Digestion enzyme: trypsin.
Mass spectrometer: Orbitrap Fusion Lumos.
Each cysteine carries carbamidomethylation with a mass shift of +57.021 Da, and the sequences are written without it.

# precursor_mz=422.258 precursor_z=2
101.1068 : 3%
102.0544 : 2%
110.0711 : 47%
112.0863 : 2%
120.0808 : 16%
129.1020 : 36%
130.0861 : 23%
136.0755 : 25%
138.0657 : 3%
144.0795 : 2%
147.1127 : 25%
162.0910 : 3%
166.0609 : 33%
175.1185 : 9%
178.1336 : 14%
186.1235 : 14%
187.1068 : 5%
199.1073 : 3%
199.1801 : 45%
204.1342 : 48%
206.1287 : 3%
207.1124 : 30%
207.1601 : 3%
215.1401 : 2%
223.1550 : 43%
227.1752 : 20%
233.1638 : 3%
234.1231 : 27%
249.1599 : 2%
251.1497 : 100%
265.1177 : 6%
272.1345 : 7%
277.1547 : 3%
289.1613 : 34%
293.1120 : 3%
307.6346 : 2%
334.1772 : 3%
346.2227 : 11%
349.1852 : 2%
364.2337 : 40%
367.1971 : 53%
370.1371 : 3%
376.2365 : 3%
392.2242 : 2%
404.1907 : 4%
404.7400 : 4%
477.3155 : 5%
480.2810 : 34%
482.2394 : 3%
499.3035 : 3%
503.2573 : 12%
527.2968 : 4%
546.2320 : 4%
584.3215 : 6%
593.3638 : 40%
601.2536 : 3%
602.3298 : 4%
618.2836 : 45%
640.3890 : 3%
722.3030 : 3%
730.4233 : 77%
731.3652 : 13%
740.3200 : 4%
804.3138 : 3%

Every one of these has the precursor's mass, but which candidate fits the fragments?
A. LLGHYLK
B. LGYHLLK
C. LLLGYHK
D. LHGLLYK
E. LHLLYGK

It's E: LHLLYGK.

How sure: 0.99
Interpreted peaks:
- immonium K, 101.1068
- immonium H, 110.0711
- y1-H2O, 129.1020
- y1-NH3, 130.0861
- immonium Y, 136.0755
- y1, 147.1127
- y2-H2O, 186.1235
- y2-NH3, 187.1068
- internal-LL-CO, 199.1801
- y2, 204.1342
- a2, 223.1550
- internal-LL, 227.1752
- internal-LY-CO, 249.1599
- b2, 251.1497
- internal-LY, 277.1547
- internal-LYG, 334.1772
- b3-H2O, 346.2227
- y3-H2O, 349.1852
- b3, 364.2337
- y3, 367.1971
- b4, 477.3155
- y4, 480.2810
- internal-HLLY, 527.2968
- y5, 593.3638
- y6, 730.4233